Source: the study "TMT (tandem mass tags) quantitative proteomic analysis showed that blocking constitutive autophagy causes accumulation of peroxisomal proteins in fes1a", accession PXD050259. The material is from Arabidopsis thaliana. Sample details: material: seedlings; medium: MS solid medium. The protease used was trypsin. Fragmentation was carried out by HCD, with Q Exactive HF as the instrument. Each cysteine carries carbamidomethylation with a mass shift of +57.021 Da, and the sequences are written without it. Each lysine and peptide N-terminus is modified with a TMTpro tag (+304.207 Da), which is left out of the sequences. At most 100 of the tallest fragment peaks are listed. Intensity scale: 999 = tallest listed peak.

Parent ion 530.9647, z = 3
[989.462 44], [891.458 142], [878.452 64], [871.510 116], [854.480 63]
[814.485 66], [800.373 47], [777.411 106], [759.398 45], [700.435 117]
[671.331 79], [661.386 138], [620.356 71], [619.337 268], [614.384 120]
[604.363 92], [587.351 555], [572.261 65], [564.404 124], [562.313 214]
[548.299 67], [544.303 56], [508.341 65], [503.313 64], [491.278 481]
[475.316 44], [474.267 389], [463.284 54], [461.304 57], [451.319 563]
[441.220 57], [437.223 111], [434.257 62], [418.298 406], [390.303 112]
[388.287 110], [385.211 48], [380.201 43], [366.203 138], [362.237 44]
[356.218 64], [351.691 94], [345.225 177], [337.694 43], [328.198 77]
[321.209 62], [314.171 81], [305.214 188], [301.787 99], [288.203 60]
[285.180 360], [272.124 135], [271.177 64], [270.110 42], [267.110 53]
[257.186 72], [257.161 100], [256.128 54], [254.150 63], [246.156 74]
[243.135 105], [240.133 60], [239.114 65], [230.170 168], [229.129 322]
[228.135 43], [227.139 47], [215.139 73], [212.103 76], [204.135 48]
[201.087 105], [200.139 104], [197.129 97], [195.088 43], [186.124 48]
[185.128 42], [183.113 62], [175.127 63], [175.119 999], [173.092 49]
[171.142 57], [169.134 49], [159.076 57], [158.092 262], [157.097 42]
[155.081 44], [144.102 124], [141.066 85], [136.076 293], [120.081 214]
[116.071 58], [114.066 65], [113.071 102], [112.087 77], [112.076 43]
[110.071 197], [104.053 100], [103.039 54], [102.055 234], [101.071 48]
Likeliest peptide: GEAGTGNIIEAVR [confident, 99%]
Calculated monoisotopic mass: 1589.8698 Da; Mass error: +1.6 ppm; Matched intensity: 40%; Backbone bonds with an ion: 11 of 12
Marked peaks:
175.12  y1
345.23  y3
474.27  y4
587.35  y5
700.44  y6
814.49  y7
871.51  y8
362.24  b1
491.28  b2
562.31  b3
619.34  b4
777.41  b6
891.46  b7
158.09  y1-NH3
257.16  y2-NH3
328.20  y3-NH3
854.48  y8-NH3
544.30  b3-H2O
759.40  b6-H2O
463.28  a2
314.17  IEA internal
356.22  IIE internal
102.06  immonium E
112.09  immonium R-NH3
305.21  intact tag